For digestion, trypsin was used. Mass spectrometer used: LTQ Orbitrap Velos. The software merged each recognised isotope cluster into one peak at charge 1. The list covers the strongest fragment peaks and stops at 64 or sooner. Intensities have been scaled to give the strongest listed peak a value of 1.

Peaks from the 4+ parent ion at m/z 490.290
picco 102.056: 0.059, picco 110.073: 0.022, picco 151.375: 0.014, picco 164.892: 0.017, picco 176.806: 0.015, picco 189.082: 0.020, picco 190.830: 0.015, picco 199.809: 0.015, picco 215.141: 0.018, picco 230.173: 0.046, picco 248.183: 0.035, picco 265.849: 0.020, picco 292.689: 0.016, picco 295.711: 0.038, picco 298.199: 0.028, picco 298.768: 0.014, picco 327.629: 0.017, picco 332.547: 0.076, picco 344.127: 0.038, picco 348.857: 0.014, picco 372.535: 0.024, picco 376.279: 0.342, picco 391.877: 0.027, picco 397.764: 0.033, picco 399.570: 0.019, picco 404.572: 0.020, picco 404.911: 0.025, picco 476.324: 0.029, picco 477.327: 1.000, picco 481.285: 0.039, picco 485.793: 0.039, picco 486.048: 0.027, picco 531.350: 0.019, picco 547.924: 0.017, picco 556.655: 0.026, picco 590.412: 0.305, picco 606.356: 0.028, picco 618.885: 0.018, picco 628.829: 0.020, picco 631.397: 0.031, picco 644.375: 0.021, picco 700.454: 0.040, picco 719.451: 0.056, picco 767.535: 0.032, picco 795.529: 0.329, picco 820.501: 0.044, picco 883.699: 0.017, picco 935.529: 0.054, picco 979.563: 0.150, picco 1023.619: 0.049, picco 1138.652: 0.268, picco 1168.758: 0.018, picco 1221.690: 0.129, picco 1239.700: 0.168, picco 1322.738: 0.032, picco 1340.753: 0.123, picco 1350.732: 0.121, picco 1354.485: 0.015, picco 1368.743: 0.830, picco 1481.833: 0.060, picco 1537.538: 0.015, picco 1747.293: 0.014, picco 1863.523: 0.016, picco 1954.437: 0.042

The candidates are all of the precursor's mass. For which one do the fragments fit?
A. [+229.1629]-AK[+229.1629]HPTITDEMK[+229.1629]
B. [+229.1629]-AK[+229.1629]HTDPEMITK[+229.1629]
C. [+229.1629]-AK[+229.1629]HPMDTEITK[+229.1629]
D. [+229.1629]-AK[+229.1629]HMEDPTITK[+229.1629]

Option C: [+229.1629]-AK[+229.1629]HPMDTEITK[+229.1629]. Matched b and y ions: 4 for A, 8 for B, 15 for C and 8 for D.

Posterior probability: 99%
Fragment matches: 376.279: y(1) | 477.327: y(2) | 590.412: y(3) | 295.711: y(3)++ | 719.451: y(4) | 820.501: y(5) | 935.529: y(6) | 795.529: b(3) | 265.849: b(3)+++ | 298.199: b(4)+++ | 1023.619: b(5) | 1138.652: b(6) | 1239.700: b(7) | 1368.743: b(8) | 1481.833: b(9) | 1221.690: b(7)-H2O | 1350.732: b(8)-H2O | 767.535: a(3) | 1340.753: a(8) | 485.793: precursor-H2O++++ | 215.141: internal IT | 344.127: internal PMD | 102.056: Imm-E | 110.073: Imm-H | 230.173: tag ion | 486.048: precursor-H2O++++ isotope